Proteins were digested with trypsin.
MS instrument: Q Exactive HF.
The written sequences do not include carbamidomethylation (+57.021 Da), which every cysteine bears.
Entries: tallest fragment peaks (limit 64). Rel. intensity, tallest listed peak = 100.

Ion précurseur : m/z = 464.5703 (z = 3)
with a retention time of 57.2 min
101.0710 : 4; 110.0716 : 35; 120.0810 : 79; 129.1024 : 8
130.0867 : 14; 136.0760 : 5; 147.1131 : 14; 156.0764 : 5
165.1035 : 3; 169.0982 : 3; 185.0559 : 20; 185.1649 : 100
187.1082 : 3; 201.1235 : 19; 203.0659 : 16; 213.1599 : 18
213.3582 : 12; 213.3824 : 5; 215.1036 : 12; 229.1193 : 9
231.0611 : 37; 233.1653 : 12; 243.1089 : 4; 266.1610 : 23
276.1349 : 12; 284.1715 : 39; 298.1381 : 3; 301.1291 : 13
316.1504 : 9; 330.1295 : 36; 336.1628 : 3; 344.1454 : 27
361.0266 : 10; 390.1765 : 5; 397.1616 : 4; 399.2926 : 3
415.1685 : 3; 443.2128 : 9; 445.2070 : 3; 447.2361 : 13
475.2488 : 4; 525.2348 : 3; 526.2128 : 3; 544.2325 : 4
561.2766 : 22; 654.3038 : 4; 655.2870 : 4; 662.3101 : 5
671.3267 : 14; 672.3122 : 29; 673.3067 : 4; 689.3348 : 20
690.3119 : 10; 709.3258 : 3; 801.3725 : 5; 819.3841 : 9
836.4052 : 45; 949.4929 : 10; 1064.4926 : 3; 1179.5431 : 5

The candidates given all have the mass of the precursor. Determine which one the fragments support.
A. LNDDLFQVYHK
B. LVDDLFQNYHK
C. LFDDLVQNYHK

LVDDLFQNYHK, choice B. Looking at matched b and y ions, we get 3 for A, 11 for B and 5 for C.

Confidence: 0.99
Interpreted peaks:
101.0710: imm. Q
110.0716: imm. H
120.0810: imm. F
129.1024: y1-H2O
130.0867: y1-NH3
136.0760: imm. Y
147.1131: y1
185.1649: a2
187.1082: int(VD-CO)
201.1235: int(DL-CO)
203.0659: int(DD-CO)
213.1599: b2
215.1036: int(VD)
229.1193: int(DL)
231.0611: int(DD)
243.1089: int(QN)
266.1610: y2-H2O
276.1349: int(FQ)
284.1715: y2
301.1291: int(YH)
330.1295: int(VDD)
344.1454: int(DDL)
390.1765: int(FQN)
443.2128: b4
447.2361: y3
475.2488: y7^2
561.2766: y4
672.3122: y5-NH3
689.3348: y5
819.3841: y6-NH3
836.4052: y6
949.4929: y7
1179.5431: y9